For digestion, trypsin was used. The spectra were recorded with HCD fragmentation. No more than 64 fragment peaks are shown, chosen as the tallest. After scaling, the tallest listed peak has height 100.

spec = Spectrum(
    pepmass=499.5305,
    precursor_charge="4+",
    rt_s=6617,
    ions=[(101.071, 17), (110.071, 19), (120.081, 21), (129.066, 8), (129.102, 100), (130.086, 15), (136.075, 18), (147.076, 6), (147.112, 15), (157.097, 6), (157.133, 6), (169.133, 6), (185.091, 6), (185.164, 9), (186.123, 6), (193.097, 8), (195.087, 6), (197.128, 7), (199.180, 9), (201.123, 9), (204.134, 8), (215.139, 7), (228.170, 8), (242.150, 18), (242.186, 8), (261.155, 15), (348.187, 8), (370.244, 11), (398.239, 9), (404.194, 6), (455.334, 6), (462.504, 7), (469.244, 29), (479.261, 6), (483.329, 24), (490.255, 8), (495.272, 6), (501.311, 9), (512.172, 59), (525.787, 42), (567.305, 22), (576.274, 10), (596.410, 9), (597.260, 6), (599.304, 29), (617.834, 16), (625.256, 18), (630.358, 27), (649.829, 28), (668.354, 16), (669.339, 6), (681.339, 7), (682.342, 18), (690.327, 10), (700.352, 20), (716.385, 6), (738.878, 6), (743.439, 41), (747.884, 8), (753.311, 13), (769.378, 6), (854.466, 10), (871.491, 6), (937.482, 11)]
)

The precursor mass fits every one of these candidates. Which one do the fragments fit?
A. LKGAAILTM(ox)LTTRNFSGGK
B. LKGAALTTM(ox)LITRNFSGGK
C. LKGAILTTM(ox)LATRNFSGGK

Option C.

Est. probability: 0.99
Peak labels: y1 at 147.112, y2 at 204.134, y3 at 261.155, y4 at 348.187, y9 at 937.482, y9++ at 469.244, y10++ at 525.787, y11++ at 599.304, y12++ at 649.829, y13++ at 700.352, b2 at 242.186, b4 at 370.244, b5 at 483.329, b6 at 596.410, y1-H2O at 129.102, y1-NH3 at 130.086, y2-H2O at 186.123, y11-CH4SO++ at 567.305, y12-CH4SO++ at 617.834, y13-CH4SO++ at 668.354, y14-H2O++ at 747.884, a5 at 455.334, parent-NH3++++ at 495.272, internal GAI at 242.150, imm. F at 120.081